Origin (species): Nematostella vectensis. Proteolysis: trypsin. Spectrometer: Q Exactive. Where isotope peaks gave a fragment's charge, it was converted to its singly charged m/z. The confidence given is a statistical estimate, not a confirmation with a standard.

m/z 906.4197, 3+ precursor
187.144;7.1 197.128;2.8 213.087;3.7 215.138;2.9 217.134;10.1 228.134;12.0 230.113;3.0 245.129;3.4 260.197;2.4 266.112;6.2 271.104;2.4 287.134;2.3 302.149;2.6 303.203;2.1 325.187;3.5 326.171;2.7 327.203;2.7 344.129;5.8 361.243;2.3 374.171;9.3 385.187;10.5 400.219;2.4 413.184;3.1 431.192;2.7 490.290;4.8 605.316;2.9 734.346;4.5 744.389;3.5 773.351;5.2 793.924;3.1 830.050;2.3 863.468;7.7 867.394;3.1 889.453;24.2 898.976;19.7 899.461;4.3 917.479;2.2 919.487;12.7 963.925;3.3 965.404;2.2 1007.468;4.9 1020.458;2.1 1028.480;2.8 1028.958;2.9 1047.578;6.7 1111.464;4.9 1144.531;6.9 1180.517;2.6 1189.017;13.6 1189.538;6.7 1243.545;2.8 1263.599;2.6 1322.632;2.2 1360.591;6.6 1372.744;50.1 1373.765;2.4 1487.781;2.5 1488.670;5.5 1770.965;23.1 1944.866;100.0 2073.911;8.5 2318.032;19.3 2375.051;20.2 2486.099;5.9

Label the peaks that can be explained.
187.144 [a2+] | 197.128 [b2-H2O+] | 213.087 [int(PD)] | 215.138 [b2+] | 217.134 [int(PF-CO)] | 230.113 [int(TQ)] | 245.129 [int(PF)] | 260.197 [y2+] | 287.134 [int(TQG)] | 302.149 [int(GPF)] | 325.187 [b3-H2O+] | 326.171 [b3-NH3+] | 344.129 [int(PDM)] | 361.243 [y3+] | 374.171 [int(PFE)] | 400.219 [b4+] | 431.192 [int(GPFE)] | 490.290 [y4+] | 605.316 [y5+] | 734.346 [y6+] | 963.925 [y16-H2O++] | 1007.468 [y8+] | 1028.958 [y17-NH3++] | 1144.531 [y9+] | 1243.545 [y21-NH3++] | 1360.591 [y11+] | 1488.670 [y12+] | 1944.866 [y16+] | 2073.911 [y17+] | 2318.032 [y19+] | 2375.051 [y20+] | 2486.099 [y21-NH3+]

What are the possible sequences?
1. ITQGPFEPDMIQSEHC[Carbamidomethyl]IEDETIK | 0.99

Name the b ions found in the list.
b2 and b4.

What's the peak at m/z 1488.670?
m/z 1488.670: y12+, the last 12 residues (QSEHCIEDETIK), charge 1+.

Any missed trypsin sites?
Missed sites: 0.